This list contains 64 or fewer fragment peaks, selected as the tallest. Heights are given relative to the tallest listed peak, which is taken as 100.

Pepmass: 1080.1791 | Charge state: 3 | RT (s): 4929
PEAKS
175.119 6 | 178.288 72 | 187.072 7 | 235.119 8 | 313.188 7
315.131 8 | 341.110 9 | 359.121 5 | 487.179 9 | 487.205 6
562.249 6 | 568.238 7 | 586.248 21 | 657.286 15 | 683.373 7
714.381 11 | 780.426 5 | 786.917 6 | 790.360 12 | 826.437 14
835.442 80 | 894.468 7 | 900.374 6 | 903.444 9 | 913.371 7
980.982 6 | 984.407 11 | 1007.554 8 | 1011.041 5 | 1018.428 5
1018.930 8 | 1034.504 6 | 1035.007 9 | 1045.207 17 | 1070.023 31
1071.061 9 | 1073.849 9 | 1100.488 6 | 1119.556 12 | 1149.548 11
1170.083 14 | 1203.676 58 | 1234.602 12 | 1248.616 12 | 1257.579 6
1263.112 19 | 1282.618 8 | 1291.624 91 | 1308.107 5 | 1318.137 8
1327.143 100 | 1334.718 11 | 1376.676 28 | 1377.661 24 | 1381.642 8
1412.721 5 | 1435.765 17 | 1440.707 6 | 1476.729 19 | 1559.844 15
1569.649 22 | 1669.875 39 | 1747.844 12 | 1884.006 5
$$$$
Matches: {"GDGEQVAGGETVAN[-17.0265]WDPHTMPVITEVSGFVR": 0.70}
Observed mass: 3237.515 Da
Peak annotations: 1327.143 [y25++] | 1291.624 [y24++] | 835.442 [y15++] | 1203.676 [y11] | 1669.875 [y15] | 1070.023 [y19++] | 1376.676 [y26++] | 1569.649 [b16] | 586.248 [b6] | 1263.112 [y23++] | 1435.765 [y13] | 657.286 [b7] | 826.437 [y15-H2O++] | 1170.083 [y21++] | 1234.602 [y22++] | 1119.556 [y20++] | 1334.718 [y12] | 487.179 [b5] | 341.110 [b4-H2O] | 1035.007 [y18++ isotope] | 315.131 [internal GEQ] | 1318.137 [y25-H2O++] | 1018.930 [b20++ isotope] | 235.119 [internal PH] | 1007.554 [y9] | 1282.618 [y24-H2O++] | 568.238 [b6-H2O] | 187.072 [internal GE] | 894.468 [y8] | 1440.707 [y27++] | 1034.504 [y18++] | 1100.488 [b12] | 175.119 [y1] | 786.917 [y14++] | 900.374 [b10] | 359.121 [b4] | 1018.428 [b20++]

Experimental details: Species of origin: Escherichia coli. Digested with trypsin. Fragmentation was carried out by HCD, with Orbitrap Fusion Lumos as the instrument.